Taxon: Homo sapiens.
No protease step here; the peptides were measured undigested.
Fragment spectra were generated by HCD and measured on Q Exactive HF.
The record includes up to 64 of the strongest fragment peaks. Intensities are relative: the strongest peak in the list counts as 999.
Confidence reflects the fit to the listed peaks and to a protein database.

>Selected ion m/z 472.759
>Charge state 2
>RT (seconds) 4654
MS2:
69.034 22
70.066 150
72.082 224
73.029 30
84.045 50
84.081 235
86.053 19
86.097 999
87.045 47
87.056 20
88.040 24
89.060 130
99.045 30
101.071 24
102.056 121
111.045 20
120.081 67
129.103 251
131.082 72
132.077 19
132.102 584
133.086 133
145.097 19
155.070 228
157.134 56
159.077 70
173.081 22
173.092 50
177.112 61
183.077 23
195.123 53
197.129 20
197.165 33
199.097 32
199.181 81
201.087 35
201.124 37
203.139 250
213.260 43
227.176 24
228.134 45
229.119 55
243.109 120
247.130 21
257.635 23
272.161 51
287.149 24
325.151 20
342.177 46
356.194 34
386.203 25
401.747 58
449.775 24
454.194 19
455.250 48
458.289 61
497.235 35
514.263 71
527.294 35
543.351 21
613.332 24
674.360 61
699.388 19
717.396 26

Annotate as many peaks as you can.
132.102 y1 | 203.139 y2 | 159.077 b2 | 272.161 b3 | 386.203 b4 | 514.263 b5 | 613.332 b6 | 497.235 b5-17 | 131.082 a2 | 173.092 int EA-28 | 183.077 int EA-18 | 201.087 int EA | 201.124 int VE-28 | 228.134 int IN | 229.119 int VE | 243.109 int NQ | 342.177 int NQV | 356.194 int INQ | 72.082 V immonium | 84.045 E-18 immonium | 86.097 L/I immonium | 87.056 N immonium | 101.071 Q immonium | 102.056 E immonium

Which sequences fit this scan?
SAINQVEAL - high